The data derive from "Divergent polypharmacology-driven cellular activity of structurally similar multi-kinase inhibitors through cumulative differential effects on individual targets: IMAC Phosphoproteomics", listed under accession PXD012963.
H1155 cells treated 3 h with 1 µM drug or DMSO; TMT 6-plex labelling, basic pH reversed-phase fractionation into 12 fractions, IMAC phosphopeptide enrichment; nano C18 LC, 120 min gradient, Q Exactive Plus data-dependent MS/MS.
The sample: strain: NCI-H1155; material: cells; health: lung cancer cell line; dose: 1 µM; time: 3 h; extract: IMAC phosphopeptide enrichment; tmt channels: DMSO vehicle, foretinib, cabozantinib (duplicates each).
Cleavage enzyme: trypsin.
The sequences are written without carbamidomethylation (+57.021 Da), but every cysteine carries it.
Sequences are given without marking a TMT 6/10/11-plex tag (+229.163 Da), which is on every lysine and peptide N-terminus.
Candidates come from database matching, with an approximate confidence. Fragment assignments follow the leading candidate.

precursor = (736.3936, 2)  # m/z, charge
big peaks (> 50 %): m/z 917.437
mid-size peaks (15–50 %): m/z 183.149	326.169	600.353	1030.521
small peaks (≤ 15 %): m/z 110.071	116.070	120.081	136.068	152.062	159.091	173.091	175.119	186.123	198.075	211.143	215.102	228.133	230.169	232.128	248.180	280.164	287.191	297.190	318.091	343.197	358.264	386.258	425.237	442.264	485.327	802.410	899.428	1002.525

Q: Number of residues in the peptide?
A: A total of 12 residues.

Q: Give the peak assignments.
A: internal LP-CO 183.149; internal LP 211.143; y2-NH3 215.102; internal LN 228.133; tag ion 230.169; y2 232.128; b1 287.191; internal DSD 318.091; internal DLP 326.169; a2 358.264; b2 386.258; y4-NH3 425.237; y4 442.264; b3 485.327; b4 600.353; b6 802.410; b7-H2O 899.428; b7 917.437; a8 1002.525; b8 1030.521

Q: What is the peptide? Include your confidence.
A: GVVDSDDLPLNV (0.99)

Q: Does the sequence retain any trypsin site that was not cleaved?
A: Missed sites: 0.

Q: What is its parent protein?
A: Endoplasmin (HSP90B1, P14625), residues 435 to 446.

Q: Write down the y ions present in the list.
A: y2 and y4.

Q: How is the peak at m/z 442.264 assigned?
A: m/z 442.264 is due to y4, that is, the last 4 residues (PLNV), charge 1+.